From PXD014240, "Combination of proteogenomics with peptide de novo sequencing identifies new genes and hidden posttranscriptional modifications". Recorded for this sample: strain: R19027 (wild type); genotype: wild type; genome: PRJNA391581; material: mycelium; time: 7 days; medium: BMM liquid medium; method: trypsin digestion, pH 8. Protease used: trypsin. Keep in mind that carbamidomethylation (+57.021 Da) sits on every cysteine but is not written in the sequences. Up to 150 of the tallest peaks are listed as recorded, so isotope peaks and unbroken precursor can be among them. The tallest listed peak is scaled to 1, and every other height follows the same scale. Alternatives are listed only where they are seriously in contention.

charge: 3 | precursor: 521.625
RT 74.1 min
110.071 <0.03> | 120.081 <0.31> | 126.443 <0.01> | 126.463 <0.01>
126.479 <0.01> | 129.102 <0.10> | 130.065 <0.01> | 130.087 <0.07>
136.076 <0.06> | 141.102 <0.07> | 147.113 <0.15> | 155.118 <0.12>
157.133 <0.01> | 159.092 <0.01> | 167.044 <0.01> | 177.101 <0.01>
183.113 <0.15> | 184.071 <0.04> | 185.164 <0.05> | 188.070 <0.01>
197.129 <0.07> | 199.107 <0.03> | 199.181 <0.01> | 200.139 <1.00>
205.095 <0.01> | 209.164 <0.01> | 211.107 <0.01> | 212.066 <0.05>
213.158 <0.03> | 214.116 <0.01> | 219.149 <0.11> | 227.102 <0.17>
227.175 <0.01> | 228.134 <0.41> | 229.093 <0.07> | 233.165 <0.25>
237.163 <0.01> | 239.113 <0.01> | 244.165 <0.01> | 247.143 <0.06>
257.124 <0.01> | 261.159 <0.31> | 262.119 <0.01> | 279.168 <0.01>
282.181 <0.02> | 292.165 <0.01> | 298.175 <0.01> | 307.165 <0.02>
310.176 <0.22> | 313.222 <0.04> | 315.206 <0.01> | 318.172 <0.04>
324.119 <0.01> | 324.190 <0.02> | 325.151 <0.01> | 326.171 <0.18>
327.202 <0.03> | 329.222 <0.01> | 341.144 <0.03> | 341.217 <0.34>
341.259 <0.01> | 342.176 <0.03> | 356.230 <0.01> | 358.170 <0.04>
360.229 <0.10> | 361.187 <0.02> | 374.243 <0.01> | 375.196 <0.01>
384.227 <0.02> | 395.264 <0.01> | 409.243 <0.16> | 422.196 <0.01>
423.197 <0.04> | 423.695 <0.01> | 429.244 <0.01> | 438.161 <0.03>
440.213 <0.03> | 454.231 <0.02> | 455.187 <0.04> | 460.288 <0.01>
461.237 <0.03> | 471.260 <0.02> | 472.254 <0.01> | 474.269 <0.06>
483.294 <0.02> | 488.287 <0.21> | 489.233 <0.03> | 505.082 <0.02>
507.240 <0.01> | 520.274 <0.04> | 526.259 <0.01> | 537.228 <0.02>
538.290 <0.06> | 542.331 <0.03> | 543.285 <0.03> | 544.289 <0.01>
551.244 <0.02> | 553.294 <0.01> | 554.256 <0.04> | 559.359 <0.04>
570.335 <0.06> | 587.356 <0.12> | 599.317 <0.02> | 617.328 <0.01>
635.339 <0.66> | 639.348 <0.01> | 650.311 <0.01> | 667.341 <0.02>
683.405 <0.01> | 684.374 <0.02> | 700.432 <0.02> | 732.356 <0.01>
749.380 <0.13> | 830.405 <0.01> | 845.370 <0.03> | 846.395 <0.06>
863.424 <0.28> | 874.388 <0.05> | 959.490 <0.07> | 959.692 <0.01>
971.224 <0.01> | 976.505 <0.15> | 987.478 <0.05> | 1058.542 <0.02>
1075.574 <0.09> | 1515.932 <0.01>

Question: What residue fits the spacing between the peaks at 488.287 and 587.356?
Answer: Measured gap 99.069 versus residue mass 99.068: a match to valine (V).

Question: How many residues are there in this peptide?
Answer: 13 residues.

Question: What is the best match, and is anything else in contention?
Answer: {"NILFVINNPEVYK": 0.99}

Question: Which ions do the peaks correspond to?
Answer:
120.081: imm F
129.102: y1-H2O
130.087: y1-NH3
136.076: imm Y
147.113: y1
185.164: internal-VI-CO
199.107: internal-PE-CO
199.181: internal-IL-CO
200.139: a2
211.107: b2-NH3
213.158: internal-VI
219.149: internal-FV-CO
227.102: internal-PE
227.175: internal-IL
228.134: b2
229.093: internal-NN
233.165: internal-LF-CO
247.143: internal-FV
261.159: internal-LF
292.165: y2-H2O
310.176: y2
313.222: a3
318.172: y5²⁺
324.190: b3-NH3
326.171: internal-PEV
327.202: internal-VIN
341.144: internal-NPE
341.217: b3
342.176: internal-INN
360.229: internal-LFV
374.243: internal-ILF
375.196: y6²⁺
409.243: y3
440.213: internal-NPEV
455.187: internal-NNPE
460.288: a4
471.260: b4-NH3
474.269: internal-FVIN
488.287: b4
489.233: internal-PEVY
520.274: y4-H2O
538.290: y4
559.359: a5
570.335: b5-NH3
587.356: b5
617.328: y5-H2O
635.339: y5
683.405: b6-NH3
700.432: b6
732.356: y6-NH3
749.380: y6
846.395: y7-NH3
863.424: y7
959.490: y8-NH3
976.505: y8
1058.542: y9-NH3
1075.574: y9

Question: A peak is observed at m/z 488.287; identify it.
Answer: The peak at m/z 488.287 belongs to b4, i.e. the first 4 residues (NILF), charge 1+.

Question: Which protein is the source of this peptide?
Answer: Nascent polypeptide-associated complex subunit alpha (SMACR_01320, A0A8S8ZSP6), residues 80 to 92.